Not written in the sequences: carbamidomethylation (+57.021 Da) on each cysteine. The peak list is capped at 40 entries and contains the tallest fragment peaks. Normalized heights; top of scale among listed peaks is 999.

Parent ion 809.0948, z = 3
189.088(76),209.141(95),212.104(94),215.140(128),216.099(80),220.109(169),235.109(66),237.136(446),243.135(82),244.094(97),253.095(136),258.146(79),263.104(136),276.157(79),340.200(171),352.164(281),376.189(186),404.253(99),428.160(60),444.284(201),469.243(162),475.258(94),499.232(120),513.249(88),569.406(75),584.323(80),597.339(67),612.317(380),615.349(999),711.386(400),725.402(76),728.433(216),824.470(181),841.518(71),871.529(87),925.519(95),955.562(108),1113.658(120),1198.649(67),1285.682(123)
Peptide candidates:
1. VHDFLVLTSQSNENLLPNKEK - very strong, 99%
Mods: none
Share of listed intensity explained: 86%
Protein match: High molecular weight rhoptry protein 2 (RhopH2, C0H571)
Position in protein: 170-190
Protein's organism: Plasmodium falciparum
Precursor neutral mass: 2424.263 Da
Residues the ladder does not order: V1-H2, S9-Q10, N12-E13, P17-N18, E20-K21
Peak labels:
- TS internal, 189.088
- a(2), 209.141
- PN internal, 212.104
- LT internal, 215.140
- SQ internal, 216.099
- DF-CO internal, 235.109
- b(2), 237.136
- NE internal, 244.094
- HD internal, 253.095
- y(2)-H2O, 258.146
- DF internal, 263.104
- y(2), 276.157
- PNK internal, 340.200
- b(3), 352.164
- DFL internal, 376.189
- y(3), 404.253
- PNKE internal, 469.243
- DFLV internal, 475.258
- b(4), 499.232
- HDFL internal, 513.249
- a(5), 584.323
- y(5)-H2O, 597.339
- b(5), 612.317
- y(5), 615.349
- b(6), 711.386
- y(6), 728.433
- b(7), 824.470
- y(7), 841.518
- b(8), 925.519
- y(8), 955.562
- y(10), 1198.649
- y(11), 1285.682

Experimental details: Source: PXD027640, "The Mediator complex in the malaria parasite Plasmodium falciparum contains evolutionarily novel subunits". This sample is of Plasmodium falciparum 3D7 origin. Experimental condition: strain: 3D7; genotype: PfMed31 HA-tagged; treatment: bait: PfMed31-HA. The protease here was trypsin. Source instrument: Q Exactive.